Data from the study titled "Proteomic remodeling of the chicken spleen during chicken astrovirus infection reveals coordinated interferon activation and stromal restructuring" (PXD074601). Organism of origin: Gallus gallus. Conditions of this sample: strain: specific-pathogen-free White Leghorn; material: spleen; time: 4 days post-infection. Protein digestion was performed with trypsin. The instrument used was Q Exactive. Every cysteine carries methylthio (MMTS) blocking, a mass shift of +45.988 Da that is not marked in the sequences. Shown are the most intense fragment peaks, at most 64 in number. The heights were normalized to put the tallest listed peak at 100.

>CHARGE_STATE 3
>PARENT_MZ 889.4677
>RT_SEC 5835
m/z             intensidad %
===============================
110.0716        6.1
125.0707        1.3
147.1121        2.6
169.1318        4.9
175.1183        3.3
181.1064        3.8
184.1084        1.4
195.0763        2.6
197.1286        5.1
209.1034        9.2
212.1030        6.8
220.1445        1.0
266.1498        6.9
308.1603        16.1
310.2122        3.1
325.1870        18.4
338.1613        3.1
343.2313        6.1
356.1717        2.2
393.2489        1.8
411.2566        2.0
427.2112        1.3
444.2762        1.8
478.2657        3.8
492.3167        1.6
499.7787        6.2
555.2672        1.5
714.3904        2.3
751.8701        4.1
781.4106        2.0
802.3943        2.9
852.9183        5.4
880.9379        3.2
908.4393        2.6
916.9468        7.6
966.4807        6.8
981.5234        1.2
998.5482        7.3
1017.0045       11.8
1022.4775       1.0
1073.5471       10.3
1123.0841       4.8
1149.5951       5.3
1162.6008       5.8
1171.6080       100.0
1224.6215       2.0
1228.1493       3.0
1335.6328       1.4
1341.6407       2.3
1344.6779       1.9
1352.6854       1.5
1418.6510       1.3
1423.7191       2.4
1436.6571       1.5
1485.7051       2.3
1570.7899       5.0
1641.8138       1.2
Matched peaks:
175.1183  y1 +R
714.3904  y8
998.5482  y10 +QR
499.7787  y10²⁺
751.8701  y14²⁺
802.3943  y15²⁺ +T
852.9183  y16²⁺ +T
916.9468  y17²⁺ +Q
966.4807  y18²⁺ +V
1017.0045  y19²⁺ +T
1073.5471  y20²⁺ +L
1123.0841  y21²⁺ +V
1171.6080  y22²⁺ +P
781.4106  y22³⁺
1228.1493  y23²⁺ +I
212.1030  b2 +NP
325.1870  b3 +I
981.5234  y10-NH3
1485.7051  y14-NH3
908.4393  y17-NH3²⁺
1162.6008  y22-H2O²⁺
195.0763  b2-NH3
308.1603  b3-NH3
184.1084  a2
169.1318  internal PV-CO
197.1286  internal PV
310.2122  internal IPV
411.2566  internal PVLT
Proposed sequence: NPIPVLTVQTTPYEDQRPTGGGGLR
Match probability: 99%
Modifications: none
Formula: C116H188N34O38
Bonds covered: 13 of 24
From protein: Phosphoglucomutase 5 (PGM5, A0A8V0YJR4)
Residues: 4-28
Neutral mass: 2665.381 Da
Order taken from the database: N1-P2, P12-D15, Q16-R17, P18-L24